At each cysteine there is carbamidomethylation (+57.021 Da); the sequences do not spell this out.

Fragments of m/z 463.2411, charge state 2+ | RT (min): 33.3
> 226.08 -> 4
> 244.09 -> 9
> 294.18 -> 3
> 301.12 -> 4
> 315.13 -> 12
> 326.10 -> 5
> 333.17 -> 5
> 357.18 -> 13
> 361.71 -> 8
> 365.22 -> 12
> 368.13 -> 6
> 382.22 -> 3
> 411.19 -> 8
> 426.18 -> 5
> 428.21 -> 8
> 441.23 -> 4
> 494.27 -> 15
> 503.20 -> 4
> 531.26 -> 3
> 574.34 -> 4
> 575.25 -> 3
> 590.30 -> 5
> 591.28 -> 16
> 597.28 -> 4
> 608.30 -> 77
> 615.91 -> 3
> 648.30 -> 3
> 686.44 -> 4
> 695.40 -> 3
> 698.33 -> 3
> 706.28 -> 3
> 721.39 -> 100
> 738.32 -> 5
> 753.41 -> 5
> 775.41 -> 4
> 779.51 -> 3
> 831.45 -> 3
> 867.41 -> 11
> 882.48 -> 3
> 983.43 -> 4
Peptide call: GFINEAFK
How sure: very high
Precursor mass error: -3.1 ppm | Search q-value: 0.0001 | Stretches of unproven order: G1-F2, F7-K8
Assignments: 721.39 -> y6; 608.30 -> y5; 591.28 -> y5-NH3; 494.27 -> y4; 357.18 -> int INE; 315.13 -> int NEA; 365.22 -> y3; 244.09 -> int NE; 294.18 -> y2

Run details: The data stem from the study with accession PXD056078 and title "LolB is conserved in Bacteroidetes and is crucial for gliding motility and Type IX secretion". Sample organism: Flavobacterium johnsoniae. Digestion of the proteins employed trypsin. Data acquired on timsTOF Pro.